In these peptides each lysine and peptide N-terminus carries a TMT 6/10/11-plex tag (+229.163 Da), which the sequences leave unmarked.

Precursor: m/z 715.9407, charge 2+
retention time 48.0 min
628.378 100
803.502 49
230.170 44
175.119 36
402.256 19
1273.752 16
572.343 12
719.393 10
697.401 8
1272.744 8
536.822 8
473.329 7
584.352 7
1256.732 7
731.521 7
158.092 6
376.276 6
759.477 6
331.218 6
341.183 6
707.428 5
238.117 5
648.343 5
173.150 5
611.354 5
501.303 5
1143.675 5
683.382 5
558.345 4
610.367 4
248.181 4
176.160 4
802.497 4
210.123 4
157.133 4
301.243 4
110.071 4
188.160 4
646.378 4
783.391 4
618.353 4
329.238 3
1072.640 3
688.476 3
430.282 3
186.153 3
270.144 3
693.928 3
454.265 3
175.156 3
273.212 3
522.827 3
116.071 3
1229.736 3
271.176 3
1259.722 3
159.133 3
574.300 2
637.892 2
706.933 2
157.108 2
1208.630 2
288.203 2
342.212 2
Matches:
1) TKDPTAALR | near certain, 99%
Modifications: only the fixed ones
Theoretical neutral mass: 1429.8659 Da
Error: +0.7 ppm
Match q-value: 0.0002
Taxon: Homo sapiens
Observed mass: 1429.867 Da
Order not fixed by the main ion series: P4-T5
Peak annotations:
175.119 y1
288.203 y2
430.282 y4
628.378 y6
331.218 b1
688.476 b2
803.502 b3
501.303 b5^2
1072.640 b6
536.822 b6^2
1143.675 b7
572.343 b7^2
157.108 y1-18
158.092 y1-17
271.176 y2-17
342.212 y3-17
610.367 y6-18
611.354 y6-17
706.933 parent-18^2
707.428 parent-17^2
270.144 internal PTA
341.183 internal PTAA
454.265 internal PTAAL
230.170 cleaved tag

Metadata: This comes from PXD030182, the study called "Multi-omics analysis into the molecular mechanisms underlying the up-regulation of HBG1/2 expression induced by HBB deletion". In terms of species, the sample is from Homo sapiens. Experimental condition: strain: HUDEP2; material: cells; mixed conditions: wild type and HBB knockout. The protease here was trypsin. The measurements used LTQ Orbitrap as the mass spectrometer and HCD for fragmentation.